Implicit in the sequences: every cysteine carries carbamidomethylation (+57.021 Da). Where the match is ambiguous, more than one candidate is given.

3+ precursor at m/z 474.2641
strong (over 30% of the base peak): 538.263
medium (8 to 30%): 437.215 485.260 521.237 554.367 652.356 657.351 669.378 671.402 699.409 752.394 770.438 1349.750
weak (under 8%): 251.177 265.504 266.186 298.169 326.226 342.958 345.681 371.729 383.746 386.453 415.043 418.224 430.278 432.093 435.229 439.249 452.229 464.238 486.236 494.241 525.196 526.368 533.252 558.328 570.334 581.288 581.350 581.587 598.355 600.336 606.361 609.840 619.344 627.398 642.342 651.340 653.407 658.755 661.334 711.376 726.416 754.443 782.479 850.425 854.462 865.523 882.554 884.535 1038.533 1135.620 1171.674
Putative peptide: ALKAGIDTITFDR
Conf.: 99%
Modified residues: none
Molecular formula: C63H105N17O20
Share of listed intensity explained: 43%
Cleavages seen: 6 of 12
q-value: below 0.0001
Organism: Flavobacterium johnsoniae
Peak assignments: 437.215: y3; 538.263: y4; 752.394: y6; 1349.750: y12; 554.367: b6; 770.438: b8; 521.237: y4-NH3; 865.523: b9-H2O; 526.368: a6

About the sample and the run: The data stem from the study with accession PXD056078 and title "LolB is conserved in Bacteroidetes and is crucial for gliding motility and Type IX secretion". This one is from Flavobacterium johnsoniae. Digestion was done with trypsin. MS instrument: timsTOF Pro.